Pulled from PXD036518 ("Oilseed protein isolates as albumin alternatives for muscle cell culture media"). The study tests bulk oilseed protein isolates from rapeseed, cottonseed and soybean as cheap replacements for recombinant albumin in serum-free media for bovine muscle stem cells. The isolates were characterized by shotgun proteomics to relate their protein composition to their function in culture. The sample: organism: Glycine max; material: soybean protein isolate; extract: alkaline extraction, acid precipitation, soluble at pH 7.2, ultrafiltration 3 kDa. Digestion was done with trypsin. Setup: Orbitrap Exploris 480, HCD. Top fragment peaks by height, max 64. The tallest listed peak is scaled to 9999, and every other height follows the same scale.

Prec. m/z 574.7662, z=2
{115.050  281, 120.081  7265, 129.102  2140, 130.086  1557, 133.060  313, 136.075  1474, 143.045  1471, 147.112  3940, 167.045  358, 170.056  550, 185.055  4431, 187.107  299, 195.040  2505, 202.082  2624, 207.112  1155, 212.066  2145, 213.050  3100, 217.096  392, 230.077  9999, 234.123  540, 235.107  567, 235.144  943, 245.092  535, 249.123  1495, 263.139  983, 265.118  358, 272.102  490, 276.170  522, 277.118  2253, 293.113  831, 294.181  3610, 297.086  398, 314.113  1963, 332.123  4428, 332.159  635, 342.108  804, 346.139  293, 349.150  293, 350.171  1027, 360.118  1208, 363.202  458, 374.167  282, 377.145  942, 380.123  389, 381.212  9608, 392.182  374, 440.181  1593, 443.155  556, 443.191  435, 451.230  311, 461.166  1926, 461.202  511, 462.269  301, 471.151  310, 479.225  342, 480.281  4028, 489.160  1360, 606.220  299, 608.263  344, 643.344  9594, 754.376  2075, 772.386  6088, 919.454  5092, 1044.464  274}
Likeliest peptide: DNFEYVSFK (prob. 0.99)
Mods: none; Formula: C54H73N11O17; Monoisotopic mass: 1147.5186 Da; Mass error: -0.6 ppm; Share of listed intensity explained: 79%; Backbone bonds with an ion: 7 of 8; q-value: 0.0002; Measured neutral mass: 1147.518 Da
Ion assignments: b2 at 230.077, y3 at 381.212, y5 at 643.344, imm. F at 120.081, y6 at 772.386, y7 at 919.454, y4 at 480.281, y1 at 147.112, y2 at 294.181, b2-NH3 at 213.050, a2 at 202.082, internal-FE at 277.118, b2-H2O at 212.066, y1-H2O at 129.102, y6-H2O at 754.376, internal-FEY at 440.181, y1-NH3 at 130.086, internal-FE-CO at 249.123, imm. Y at 136.075, b4-NH3 at 489.160, b3-NH3 at 360.118, internal-SF-CO at 207.112, internal-YVS at 350.171, internal-YV at 263.139, internal-YV-CO at 235.144, b3 at 377.145, internal-EY at 293.113, internal-YVS-H2O at 332.159, internal-SF at 235.107, y2-H2O at 276.170, y3-H2O at 363.202, internal-SF-H2O at 217.096, internal-EYV at 392.182, internal-EY-CO at 265.118, y7-H2O 2+ at 451.230, y4-H2O at 462.269, internal-VS at 187.107, a3 at 349.150, internal-EYV-H2O at 374.167